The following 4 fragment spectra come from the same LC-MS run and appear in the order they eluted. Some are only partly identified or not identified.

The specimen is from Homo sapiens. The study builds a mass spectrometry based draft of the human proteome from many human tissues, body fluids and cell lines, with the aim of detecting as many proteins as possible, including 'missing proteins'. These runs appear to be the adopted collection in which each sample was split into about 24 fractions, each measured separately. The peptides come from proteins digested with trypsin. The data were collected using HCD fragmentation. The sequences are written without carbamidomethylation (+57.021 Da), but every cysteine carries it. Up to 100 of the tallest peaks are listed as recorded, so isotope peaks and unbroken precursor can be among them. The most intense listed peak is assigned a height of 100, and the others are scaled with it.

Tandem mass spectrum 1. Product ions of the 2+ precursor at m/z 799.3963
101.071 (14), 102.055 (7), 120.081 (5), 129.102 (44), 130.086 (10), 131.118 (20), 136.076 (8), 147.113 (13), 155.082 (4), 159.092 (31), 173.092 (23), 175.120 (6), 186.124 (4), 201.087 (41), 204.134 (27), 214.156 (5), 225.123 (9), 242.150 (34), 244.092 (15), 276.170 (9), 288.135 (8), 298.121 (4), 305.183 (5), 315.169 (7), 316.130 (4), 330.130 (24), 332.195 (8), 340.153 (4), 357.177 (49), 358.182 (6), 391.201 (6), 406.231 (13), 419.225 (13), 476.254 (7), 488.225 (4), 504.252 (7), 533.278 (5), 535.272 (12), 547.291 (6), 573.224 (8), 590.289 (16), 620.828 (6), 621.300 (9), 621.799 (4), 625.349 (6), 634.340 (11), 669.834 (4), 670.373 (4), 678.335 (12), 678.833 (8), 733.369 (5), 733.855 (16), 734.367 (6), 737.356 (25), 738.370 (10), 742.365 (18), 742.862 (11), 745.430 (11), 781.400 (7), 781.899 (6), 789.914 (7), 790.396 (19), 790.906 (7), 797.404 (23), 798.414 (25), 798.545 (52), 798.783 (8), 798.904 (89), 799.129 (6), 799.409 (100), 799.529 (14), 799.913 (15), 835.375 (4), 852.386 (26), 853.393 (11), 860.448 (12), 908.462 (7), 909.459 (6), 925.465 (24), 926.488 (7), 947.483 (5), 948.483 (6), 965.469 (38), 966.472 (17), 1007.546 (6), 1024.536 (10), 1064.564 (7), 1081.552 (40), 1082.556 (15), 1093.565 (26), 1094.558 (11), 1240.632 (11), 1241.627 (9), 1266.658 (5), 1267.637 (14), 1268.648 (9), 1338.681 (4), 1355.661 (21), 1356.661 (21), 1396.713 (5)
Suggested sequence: LQDFKLDFGNSQGK at M+1
ID confidence: high, 90%
Formula: C71H109N19O23
Calculated mass: 1595.7944 Da
Intensity explained: 57%
From protein: Gamma-glutamylcyclotransferase (GGCT, O75223)
Species: Homo sapiens
Order not fixed by the main ion series: G9-N10
Marked peaks: immonium Q = 101.071, immonium F = 120.081, y1-H2O = 129.102, y1-NH3 = 130.086, y1 = 147.113, y2-H2O = 186.124, y2 = 204.134, a2 = 214.156, b2-NH3 = 225.123, b2 = 242.150, internal QD = 244.092, internal FK = 276.170, y3-NH3 = 315.169, y3 = 332.195, b3-NH3 = 340.153, b3 = 357.177, b3 iso1 = 358.182, internal DFK = 391.201, y4 = 419.225, a4 = 476.254, b4 = 504.252, y10++ = 547.291, y6 = 590.289, y11++ = 620.828, y12++ = 678.335, y12++ iso1 = 678.833, y13-NH3++ = 733.855, y7 = 737.356, y13++ = 742.365, y13++ iso1 = 742.862, b6 = 745.430, parent-NH3++ = 790.396, parent++ = 798.904, parent++ iso1 = 799.409, parent++ iso2 = 799.913, y8 = 852.386, y8 iso1 = 853.393, b7 = 860.448, y9 = 965.469, y9 iso1 = 966.472, y10 = 1093.565, y11 = 1240.632, y11 iso1 = 1241.627, y12 = 1355.661, y12 iso1 = 1356.661

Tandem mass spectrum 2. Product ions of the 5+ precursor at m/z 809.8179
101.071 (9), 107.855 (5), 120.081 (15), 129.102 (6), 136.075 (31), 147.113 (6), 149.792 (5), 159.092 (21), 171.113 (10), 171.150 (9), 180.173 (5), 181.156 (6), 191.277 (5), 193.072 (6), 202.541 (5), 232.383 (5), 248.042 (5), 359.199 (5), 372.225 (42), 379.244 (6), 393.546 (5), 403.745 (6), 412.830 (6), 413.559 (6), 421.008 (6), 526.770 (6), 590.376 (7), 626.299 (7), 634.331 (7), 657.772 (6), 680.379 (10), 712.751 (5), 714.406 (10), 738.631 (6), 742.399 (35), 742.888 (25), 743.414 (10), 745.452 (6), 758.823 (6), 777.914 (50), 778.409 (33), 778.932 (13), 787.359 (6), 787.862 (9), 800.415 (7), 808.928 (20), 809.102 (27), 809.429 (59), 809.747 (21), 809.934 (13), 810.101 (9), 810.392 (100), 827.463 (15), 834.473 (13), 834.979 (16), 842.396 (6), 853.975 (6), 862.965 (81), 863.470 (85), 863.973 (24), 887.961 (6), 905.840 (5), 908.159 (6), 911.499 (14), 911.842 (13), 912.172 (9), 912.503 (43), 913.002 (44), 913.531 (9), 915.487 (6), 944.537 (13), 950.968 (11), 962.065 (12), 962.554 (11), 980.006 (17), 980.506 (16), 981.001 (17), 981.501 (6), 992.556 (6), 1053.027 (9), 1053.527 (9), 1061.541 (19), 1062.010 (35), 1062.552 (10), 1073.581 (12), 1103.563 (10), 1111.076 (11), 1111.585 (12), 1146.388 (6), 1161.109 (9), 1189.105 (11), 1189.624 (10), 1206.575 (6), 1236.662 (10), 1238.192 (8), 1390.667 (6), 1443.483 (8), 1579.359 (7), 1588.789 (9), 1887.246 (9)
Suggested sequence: VPLQQNFQDN(deam)QFQGKWYVVGLAGNAILREDKDPQK
ID confidence: very low, 25%
Other candidates: VPLQQNFQDNQFQGKWYVVGLAGNAILREDKDPQK at M+1 - very low, 20%; VPLQQNFQDNQ(deam)FQGKWYVVGLAGNAILREDKDPQK - very low, 10%; VPLQQNFQDNQFQ(deam)GKWYVVGLAGNAILREDKDPQK - very low, 10%
Marked peaks under the best match: immonium Q = 101.071, immonium F = 120.081, y1-H2O = 129.102, immonium Y = 136.075, y1 = 147.113, immonium W = 159.092, internal GL = 171.113, y3 = 372.225, b6 = 680.379, y13++ = 742.399, y14++ = 777.914, y14++ iso1 = 778.409, y15++ = 834.473, y15++ iso1 = 834.979, y7-NH3 = 842.396, y16-H2O++ = 853.975, y16++ = 862.965, y16++ iso1 = 863.470, y16++ iso2 = 863.973, y24+++ = 911.499, y17++ = 912.503, y17++ iso1 = 913.002, b17++ = 1062.010

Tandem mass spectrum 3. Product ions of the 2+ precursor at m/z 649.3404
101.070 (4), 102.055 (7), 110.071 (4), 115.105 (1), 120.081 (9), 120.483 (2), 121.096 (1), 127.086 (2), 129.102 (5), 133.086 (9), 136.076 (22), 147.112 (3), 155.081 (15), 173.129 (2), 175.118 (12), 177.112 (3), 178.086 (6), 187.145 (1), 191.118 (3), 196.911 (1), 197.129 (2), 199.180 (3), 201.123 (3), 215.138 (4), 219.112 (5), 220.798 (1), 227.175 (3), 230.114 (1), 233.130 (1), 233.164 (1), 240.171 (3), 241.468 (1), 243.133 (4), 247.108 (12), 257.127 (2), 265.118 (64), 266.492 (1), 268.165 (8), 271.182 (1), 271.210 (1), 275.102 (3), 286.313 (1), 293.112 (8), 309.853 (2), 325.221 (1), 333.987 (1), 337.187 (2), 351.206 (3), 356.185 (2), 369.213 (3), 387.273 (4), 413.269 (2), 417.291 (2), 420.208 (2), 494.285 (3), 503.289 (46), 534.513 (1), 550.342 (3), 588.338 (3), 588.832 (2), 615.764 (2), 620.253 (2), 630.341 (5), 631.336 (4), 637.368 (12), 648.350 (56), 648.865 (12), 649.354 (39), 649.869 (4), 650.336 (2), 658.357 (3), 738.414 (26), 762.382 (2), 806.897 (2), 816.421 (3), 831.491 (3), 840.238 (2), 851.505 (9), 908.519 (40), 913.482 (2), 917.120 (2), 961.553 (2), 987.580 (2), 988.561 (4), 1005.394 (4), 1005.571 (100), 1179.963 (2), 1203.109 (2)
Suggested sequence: (ac)-SYPGLTSYLVR
ID confidence: very high, 99%
Formula: C60H92N14O18
Calculated mass: 1296.6714 Da
Intensity explained: 59%
From protein: Neutrophil gelatinase-associated lipocalin (LCN2, P80188)
Species: Homo sapiens
Order not fixed by the main ion series: S1-Y2, L9-V10
Marked peaks: a1 = 102.055, internal PG-CO = 127.086, immonium Y = 136.076, internal PG = 155.081, y1 = 175.118, internal LT-CO = 187.145, internal LT-H2O = 197.129, internal LT = 215.138, a2 = 265.118, internal PGL = 268.165, b2-H2O = 275.102, b2 = 293.112, internal PGLT = 369.213, y3 = 387.273, y9-H2O++ = 494.285, y9++ = 503.289, y4 = 550.342, y5 = 637.368, y6 = 738.414, y7 = 851.505, y8 = 908.519, y9 = 1005.571

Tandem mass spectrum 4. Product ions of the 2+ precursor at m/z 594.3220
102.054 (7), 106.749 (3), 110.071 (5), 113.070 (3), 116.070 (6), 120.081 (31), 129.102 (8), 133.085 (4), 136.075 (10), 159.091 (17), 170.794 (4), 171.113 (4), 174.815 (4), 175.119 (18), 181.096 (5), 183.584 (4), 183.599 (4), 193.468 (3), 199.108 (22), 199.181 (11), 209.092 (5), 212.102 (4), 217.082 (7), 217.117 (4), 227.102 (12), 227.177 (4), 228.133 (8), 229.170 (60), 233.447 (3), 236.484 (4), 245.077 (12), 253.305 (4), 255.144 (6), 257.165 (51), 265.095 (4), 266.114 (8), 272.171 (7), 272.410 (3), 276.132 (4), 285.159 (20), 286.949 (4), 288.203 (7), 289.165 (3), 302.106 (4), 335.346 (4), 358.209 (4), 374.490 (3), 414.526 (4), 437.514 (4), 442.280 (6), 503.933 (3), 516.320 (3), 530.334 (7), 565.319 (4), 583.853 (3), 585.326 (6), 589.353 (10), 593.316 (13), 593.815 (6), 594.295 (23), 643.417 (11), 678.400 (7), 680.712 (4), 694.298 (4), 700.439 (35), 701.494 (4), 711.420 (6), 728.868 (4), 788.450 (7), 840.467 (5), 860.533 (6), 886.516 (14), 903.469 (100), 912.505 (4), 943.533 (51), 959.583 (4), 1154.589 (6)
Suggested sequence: (ac)-TTGWGILEIR
ID confidence: very high, 99%
Formula: C54H86N14O16
Calculated mass: 1186.6346 Da
Intensity explained: 24%
From protein: Phospholipase B-like 1 (PLBD1, Q6P4A8)
Species: Homo sapiens
Order not fixed by the main ion series: T1-T2, L7-E8
Marked peaks: immonium E = 102.054, a1 = 116.070, immonium W = 159.091, y1 = 175.119, a2 = 217.117, b2-H2O = 227.102, y2 = 288.203, y4 = 530.334, parent-H2O++ = 585.326, y5 = 643.417, y6 = 700.439, y7 = 886.516, y8 = 943.533